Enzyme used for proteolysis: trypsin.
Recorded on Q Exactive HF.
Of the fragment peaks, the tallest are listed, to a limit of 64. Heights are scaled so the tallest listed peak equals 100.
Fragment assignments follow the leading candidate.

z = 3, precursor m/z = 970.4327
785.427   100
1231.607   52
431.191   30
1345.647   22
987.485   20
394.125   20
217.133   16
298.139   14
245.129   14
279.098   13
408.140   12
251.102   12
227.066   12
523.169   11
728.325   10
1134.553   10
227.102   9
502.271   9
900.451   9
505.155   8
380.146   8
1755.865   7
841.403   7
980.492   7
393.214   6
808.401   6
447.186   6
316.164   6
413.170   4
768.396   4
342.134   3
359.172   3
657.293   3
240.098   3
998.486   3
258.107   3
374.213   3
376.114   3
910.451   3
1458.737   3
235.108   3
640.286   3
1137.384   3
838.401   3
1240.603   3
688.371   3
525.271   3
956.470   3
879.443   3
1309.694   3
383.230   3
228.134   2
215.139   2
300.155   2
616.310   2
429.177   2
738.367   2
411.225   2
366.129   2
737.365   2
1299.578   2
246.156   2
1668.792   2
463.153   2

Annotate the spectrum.
- y2, 246.16
- y3, 374.21
- y4, 502.27
- y6, 688.37
- y7, 785.43
- y7 2+, 393.21
- y8, 900.45
- y9, 987.49
- y10, 1134.55
- y11, 1231.61
- y11 2+, 616.31
- y12, 1345.65
- y13, 1458.74
- y16, 1755.87
- b3, 408.14
- b4, 523.17
- y7-NH3, 768.40
- b2-H2O, 227.07
- b4-H2O, 505.16
- a3, 380.15
- int(PF-CO), 217.13
- int(PE), 227.10
- int(IN), 228.13
- int(FS), 235.11
- int(PF), 245.13
- int(DY-CO), 251.10
- int(DY), 279.10
- int(PEA), 298.14
- int(PFA), 316.16
- int(NPF), 359.17
- int(YDS), 366.13
- int(DYD), 394.13
- int(PEAI), 411.23
- int(PFAD), 431.19
- int(PFSD), 447.19

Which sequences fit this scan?
[Acetyl]-SDYDSNPFADPEAINPFSDPSVQQAR [very high, 99%]

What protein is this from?
Secretory carrier-associated membrane protein (DPMN_110234, A0A9D4KBR6), residues 2 to 27.

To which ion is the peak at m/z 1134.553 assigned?
m/z: 1134.553 | Ion: y10 | Description: the last 10 residues (FSDPSVQQAR), charge 1+

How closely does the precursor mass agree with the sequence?
With a calculated m/z of 970.4335, the error comes to -0.9 ppm.